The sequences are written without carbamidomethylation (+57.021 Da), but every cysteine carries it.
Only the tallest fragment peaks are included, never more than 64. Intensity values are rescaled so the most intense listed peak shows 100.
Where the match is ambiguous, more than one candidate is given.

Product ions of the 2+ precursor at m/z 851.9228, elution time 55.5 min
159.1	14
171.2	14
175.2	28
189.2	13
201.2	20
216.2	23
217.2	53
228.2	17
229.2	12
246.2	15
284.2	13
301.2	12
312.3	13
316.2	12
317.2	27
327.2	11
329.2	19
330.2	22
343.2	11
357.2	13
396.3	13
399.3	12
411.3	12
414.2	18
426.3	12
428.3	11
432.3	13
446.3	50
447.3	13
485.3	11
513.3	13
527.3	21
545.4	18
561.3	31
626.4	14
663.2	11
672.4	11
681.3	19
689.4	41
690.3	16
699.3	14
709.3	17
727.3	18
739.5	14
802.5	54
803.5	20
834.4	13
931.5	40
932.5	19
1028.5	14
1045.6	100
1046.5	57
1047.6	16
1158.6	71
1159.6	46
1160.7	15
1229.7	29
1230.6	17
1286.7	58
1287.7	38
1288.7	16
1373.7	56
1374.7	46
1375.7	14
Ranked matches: {"TDLSGALNELQDEAAR": "99%"}
Modified residues: none
Chemical formula: C69H115N21O29
Calculated monoisotopic mass: 1701.8170 Da
Matched intensity: 71%
Cleavages seen: 14 of 15
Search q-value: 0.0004
Ions assigned:
159.1	14 = n/a
171.2	14 = n/a
175.2	28 = y1
189.2	13 = a2
201.2	20 = n/a
216.2	23 = n/a
217.2	53 = b2
228.2	17 = y2-H2O
229.2	12 = n/a
246.2	15 = y2
284.2	13 = n/a
301.2	12 = n/a
312.3	13 = b3-H2O
316.2	12 = n/a
317.2	27 = y3
327.2	11 = n/a
329.2	19 = n/a
330.2	22 = b3
343.2	11 = n/a
357.2	13 = n/a
396.3	13 = n/a
399.3	12 = b4-H2O
411.3	12 = n/a
414.2	18 = n/a
426.3	12 = n/a
428.3	11 = y4-H2O
432.3	13 = n/a
446.3	50 = y4
447.3	13 = y4 iso1
485.3	11 = n/a
513.3	13 = n/a
527.3	21 = b6-H2O
545.4	18 = b6
561.3	31 = y5
626.4	14 = n/a
663.2	11 = n/a
672.4	11 = y6-NH3
681.3	19 = n/a
689.4	41 = y6
690.3	16 = y6 iso1
699.3	14 = n/a
709.3	17 = n/a
727.3	18 = n/a
739.5	14 = n/a
802.5	54 = y7
803.5	20 = y7 iso1
834.4	13 = n/a
931.5	40 = y8
932.5	19 = y8 iso1
1028.5	14 = y9-NH3
1045.6	100 = y9
1046.5	57 = y9 iso1
1047.6	16 = n/a
1158.6	71 = y10
1159.6	46 = y10 iso1
1160.7	15 = n/a
1229.7	29 = y11
1230.6	17 = y11 iso1
1286.7	58 = y12
1287.7	38 = y12 iso1
1288.7	16 = n/a
1373.7	56 = y13
1374.7	46 = y13 iso1
1375.7	14 = n/a

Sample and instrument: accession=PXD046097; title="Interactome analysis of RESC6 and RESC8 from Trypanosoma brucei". This sample is of Trypanosoma brucei origin. Sample conditions: strain: procyclic form 29-13; material: mitochondrial extract; extract: streptavidin pulldown of biotinylated proteins; genotype: RESC8-TurboID, RESC14 RNAi. Digestion enzyme: trypsin. Note that the data were acquired on Orbitrap Fusion Lumos with HCD fragmentation. Fragment masses are of low resolution, good to about 0.5 m/z.